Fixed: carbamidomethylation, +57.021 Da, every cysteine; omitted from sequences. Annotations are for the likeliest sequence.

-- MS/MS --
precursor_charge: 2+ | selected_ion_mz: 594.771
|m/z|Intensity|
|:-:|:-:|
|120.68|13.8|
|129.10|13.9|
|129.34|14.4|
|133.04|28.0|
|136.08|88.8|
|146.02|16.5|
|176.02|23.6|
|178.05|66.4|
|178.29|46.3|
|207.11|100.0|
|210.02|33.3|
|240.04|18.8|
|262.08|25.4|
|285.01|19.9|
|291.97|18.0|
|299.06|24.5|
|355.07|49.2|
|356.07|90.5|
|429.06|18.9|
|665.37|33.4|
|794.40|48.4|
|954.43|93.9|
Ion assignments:
* 665.37 = y5
* 794.40 = y6 +E
* 954.43 = y7 +C
* 129.10 = y1-H2O
* 207.11 = a2
* 133.04 = C(cam) immonium
* 136.08 = Y immonium
Top hit: AYCEYQLNK - fairly confident, 90%
Modifications: only the fixed ones | Chemical formula: C52H77N13O17S | Share of listed intensity explained: 46% | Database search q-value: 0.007 | Source protein: Signal recognition particle subunit SRP72 (Srp72, Q5BHY9) | Protein positions: 82-90 | Organism: Drosophila melanogaster | Neutral mass: 1187.527 Da | Order taken from the database: A1-Y2, Y5-K9

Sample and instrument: The sample is from Drosophila melanogaster. The sample: strain: S2 cell line; material: cells; extract: anti-HA immunoprecipitate, in-gel digest. enzyme=trypsin. Source instrument: Orbitrap Fusion Lumos. Fragment peaks have been charge-reduced to 1+ wherever their charge could be determined.